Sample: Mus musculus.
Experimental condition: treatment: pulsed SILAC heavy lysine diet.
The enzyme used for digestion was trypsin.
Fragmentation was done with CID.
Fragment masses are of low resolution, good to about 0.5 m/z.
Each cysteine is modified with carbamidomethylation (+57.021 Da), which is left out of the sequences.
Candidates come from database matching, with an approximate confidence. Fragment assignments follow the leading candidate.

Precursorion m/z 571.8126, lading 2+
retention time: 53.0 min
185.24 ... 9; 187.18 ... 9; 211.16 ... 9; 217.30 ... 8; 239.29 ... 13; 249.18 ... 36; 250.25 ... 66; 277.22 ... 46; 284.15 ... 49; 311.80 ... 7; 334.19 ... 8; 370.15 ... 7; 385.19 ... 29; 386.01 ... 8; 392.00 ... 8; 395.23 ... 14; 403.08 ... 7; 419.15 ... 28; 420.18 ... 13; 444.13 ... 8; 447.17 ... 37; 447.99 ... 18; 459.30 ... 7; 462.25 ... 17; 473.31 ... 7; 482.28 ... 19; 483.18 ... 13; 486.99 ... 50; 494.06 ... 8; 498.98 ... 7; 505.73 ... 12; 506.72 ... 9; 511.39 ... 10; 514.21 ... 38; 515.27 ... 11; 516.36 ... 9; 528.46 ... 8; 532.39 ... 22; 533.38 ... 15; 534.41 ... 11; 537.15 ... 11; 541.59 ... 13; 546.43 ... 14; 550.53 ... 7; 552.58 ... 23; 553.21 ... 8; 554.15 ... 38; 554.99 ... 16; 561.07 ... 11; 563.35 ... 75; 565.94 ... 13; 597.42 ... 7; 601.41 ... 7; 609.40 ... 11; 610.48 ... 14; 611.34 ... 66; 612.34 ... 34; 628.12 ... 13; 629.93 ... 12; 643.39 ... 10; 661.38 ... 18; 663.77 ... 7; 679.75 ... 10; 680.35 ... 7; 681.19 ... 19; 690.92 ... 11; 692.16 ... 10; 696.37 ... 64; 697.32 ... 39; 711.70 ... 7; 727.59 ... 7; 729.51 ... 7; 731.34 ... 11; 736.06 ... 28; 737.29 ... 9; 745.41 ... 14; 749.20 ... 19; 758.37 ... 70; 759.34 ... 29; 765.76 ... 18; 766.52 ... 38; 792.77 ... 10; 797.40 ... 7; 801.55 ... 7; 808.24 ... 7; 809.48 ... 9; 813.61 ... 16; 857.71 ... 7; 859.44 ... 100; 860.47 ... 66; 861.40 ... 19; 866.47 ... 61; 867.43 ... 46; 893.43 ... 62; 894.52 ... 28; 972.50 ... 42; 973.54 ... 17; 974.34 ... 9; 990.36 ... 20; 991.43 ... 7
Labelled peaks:
a2: 249.18
y2: 250.25
b2: 277.22
b3: 334.19
b4: 447.17
y4: 462.25
y5: 609.40
y6: 696.37
y7: 809.48
y8: 866.47
b8: 893.43
b8 isotope: 894.52
b9-H2O: 972.50
b9-H2O isotope: 973.54
Call: IYGISFPDPK[+6.0201]
Reliability: confident
Also possible: nothing close
PTMs: a heavy SILAC label on K10
Calculated monoisotopic mass: 1141.6115 Da
Precursor error: -0.7 ppm
Explained intensity: 24%
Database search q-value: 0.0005
Precursor neutral mass: 1141.611 Da